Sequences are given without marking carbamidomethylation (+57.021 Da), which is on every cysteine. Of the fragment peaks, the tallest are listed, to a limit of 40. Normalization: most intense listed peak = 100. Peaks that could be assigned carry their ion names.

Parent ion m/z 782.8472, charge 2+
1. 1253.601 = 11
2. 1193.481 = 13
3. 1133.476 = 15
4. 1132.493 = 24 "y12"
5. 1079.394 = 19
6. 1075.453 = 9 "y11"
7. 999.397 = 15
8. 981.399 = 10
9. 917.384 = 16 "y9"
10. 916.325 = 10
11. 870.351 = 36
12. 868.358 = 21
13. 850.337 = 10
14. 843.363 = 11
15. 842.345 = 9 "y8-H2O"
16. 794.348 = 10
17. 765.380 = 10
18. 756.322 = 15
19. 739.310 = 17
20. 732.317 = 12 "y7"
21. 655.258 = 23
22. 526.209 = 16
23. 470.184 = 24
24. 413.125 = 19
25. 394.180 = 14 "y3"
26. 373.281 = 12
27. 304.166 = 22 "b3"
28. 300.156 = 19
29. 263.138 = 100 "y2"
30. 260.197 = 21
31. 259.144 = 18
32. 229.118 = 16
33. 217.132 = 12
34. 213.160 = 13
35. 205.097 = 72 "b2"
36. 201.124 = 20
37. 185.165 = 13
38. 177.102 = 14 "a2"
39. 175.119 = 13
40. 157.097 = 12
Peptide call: FGVEGGTGQGGSHMPF (99%)
Backbone bonds with an ion: 8 of 15
Taxon: Cupriavidus metallidurans
Precursor neutral mass: 1563.680 Da

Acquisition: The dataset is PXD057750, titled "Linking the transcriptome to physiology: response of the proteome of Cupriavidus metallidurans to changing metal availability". Origin (species): Cupriavidus metallidurans CH34. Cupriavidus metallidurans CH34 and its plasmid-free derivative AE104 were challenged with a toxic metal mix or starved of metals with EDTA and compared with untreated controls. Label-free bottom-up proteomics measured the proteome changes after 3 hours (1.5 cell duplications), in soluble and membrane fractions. Conditions of this sample: medium: Tris-buffered mineral salt medium with sodium gluconate. Protein digestion was performed with trypsin. Instrument: Orbitrap Exploris 480, HCD.